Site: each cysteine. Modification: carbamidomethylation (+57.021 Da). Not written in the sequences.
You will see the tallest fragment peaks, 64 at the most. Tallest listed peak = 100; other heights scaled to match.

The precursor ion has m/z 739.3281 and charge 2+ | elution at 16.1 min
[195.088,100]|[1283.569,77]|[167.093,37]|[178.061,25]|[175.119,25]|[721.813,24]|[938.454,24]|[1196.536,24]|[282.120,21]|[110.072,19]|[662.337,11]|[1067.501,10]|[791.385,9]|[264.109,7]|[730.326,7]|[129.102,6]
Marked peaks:
mz,ion
175.119,y1 +R
662.337,y6
791.385,y7 +E
938.454,y8 +F
1067.501,y9 +E
1196.536,y10 +E
1283.569,y11 +S
195.088,b2 +GH
282.120,b3 +S
264.109,b3-H2O
167.093,a2
730.326,precursor-H2O^2+
110.072,imm H
Possible identities:
1. GHSEEFECAAGKR (0.99)
Modifications: only the fixed ones | Molecular formula: C60H92N20O22S | Mass error: +0.0 ppm | Bond coverage: 7 of 12 | Protein: Uncharacterized protein (DPMN_031324, A0A9D4RH80) | Protein positions: 956-968 | Organism: Dreissena polymorpha | Neutral mass: 1476.642 Da | Residues whose order the peaks leave open: G1-H2, C8-K12

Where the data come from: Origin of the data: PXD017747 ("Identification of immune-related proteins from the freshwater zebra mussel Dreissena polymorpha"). Source organism: Dreissena polymorpha. Proteolysis: trypsin. The spectra were recorded on Q Exactive HF.